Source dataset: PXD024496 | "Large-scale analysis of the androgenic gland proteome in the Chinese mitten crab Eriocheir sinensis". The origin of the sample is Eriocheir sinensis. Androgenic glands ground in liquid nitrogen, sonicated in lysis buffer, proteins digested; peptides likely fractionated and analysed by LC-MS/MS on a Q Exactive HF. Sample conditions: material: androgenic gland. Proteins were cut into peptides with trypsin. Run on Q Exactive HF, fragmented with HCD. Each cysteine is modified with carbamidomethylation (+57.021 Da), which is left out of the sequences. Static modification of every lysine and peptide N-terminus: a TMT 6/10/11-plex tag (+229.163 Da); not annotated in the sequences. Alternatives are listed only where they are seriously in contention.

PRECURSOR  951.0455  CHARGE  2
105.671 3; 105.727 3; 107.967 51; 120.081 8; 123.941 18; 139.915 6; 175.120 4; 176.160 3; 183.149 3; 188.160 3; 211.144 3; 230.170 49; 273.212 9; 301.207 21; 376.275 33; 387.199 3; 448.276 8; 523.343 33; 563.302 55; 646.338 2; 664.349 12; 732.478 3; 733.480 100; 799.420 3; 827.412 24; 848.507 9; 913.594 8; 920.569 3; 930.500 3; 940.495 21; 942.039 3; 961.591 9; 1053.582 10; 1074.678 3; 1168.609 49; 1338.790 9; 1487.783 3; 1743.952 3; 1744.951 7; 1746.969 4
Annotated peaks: {"y1": 376.275, "y2": 523.343, "y4": 733.480, "y5": 848.507, "y6": 961.591, "y7": 1074.678, "y9": 1338.790, "b1": 301.207, "b2": 448.276, "b3": 563.302, "b4": 664.349, "b5": 827.412, "b6": 940.495, "b7": 1053.582, "b8": 1168.609, "b4-H2O": 646.338, "a1": 273.212, "a5": 799.420, "precursor-H2O++": 942.039, "int(PI-CO)": 183.149, "int(PI)": 211.144, "immonium F": 120.081, "whole tag": 230.170}
Suggested sequence: AFN[Deamidated]TYILDPIFK
Assignment confidence: almost certain
Modifications: deamidation on N3; Formula: C87[13C]8H143N15[15N]2O23; Calculated mass: 1900.0752 Da; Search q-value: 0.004; Precursor neutral mass: 1900.076 Da; Order not shown by the fragments: P9-I10